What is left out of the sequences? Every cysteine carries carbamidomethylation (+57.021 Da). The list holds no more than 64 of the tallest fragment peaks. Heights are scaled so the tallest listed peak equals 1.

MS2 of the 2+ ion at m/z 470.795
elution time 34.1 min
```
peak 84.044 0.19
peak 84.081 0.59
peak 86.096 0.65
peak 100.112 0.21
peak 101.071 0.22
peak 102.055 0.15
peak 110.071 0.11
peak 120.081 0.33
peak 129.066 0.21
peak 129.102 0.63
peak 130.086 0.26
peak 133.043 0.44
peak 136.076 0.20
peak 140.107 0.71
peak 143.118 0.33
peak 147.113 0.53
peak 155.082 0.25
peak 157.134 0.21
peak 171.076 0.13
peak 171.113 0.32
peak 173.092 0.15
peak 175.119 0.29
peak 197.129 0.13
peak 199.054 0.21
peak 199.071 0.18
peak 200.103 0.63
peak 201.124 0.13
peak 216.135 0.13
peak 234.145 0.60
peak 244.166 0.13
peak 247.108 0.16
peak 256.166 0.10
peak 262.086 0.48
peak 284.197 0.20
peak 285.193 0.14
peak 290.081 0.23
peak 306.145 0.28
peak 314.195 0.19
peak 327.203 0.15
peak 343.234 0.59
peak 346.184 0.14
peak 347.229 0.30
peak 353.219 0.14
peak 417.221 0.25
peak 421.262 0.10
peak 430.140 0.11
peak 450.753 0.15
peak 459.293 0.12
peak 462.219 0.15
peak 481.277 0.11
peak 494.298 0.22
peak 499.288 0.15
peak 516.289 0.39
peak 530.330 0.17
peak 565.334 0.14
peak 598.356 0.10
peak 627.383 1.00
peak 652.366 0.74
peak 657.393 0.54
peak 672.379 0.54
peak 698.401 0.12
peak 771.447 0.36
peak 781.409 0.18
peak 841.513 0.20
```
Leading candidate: VQTAVVPVK
Confidence in the match: good, 85%
Mods: none
Chemical formula: C43H77N11O12
Explained intensity: 20%
Neutral mass: 939.575 Da
Order not fixed by the main ion series: Q2-V5, P7-V8
Peak identities:
- imm Q-NH3, 84.044
- imm K-NH3, 84.081
- imm Q, 101.071
- y1-H2O, 129.102
- y1-NH3, 130.086
- y1, 147.113
- y3, 343.234
- y8^2, 421.262
- b5-H2O, 481.277
- b5, 499.288
- b6, 598.356
- y8, 841.513
Probably co-isolated: AVVGVVAGGGR [z=2] - b2 171.113, y1 175.119, b4 327.203, y4 346.184, y5 417.221, y6 516.289, y8 672.379, y9 771.447

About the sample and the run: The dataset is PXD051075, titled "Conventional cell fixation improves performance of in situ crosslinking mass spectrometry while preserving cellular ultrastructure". Species listed for the study: Escherichia coli and Homo sapiens. Conditions of this sample: strain: A549; material: cells; treatment: no fixation; dose: 1 mM labeling reagent; time: 30 min labeling; medium: Ham's F-12K with 10% FBS. The sample was digested using trypsin. Instrument = Orbitrap Eclipse; fragmentation = HCD.